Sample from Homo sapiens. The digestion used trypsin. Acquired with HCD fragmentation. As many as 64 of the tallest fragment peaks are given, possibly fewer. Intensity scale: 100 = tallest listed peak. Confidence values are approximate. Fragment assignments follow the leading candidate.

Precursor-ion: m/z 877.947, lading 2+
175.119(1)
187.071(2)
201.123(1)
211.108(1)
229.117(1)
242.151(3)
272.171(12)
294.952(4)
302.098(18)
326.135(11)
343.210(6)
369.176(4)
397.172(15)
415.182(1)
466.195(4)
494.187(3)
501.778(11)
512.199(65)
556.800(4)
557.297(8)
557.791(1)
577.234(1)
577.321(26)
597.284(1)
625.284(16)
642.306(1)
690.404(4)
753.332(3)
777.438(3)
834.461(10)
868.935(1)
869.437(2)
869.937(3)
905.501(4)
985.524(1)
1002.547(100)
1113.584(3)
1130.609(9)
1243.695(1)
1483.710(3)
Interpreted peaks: y10 (1002.547); b5 (512.199); y5 (577.321); DAD internal (302.098); b6 (625.284); b4 (397.172); y2 (272.171); b3 (326.135); y10(2+) (501.778); y8 (834.461); y11 (1130.609); y11-17(2+) (557.297); y3 (343.210); y11-18(2+) (556.800); y9 (905.501); y6 (690.404); a4 (369.176); b15 (1483.710); b5-18 (494.187); p-17(2+) M+1 (869.937); y11-17 (1113.584); LQ internal (242.151); y7 (777.438); DA internal (187.071); p-17(2+) (869.437); y12 (1243.695); DL internal (229.117); y10-17 (985.524); b2 (211.108); y1 (175.119); SL internal (201.123); p-18(2+) (868.935); DADL internal (415.182)
Top hit: (pyro)-QVDADLQPAGSLPHAPR (99%)
Modified residues: cyclisation to pyroglutamate on the N-terminus; Molecular formula: C76H119N23O25; Matched intensity: 96%; Cleavages seen: 14 of 16; Source protein: Chromosome transmission fidelity protein 18 homolog (CHTF18, Q8WVB6); Protein positions: 82-98; Neutral mass: 1753.879 Da; Order taken from the database: Q1-V2, P13-H14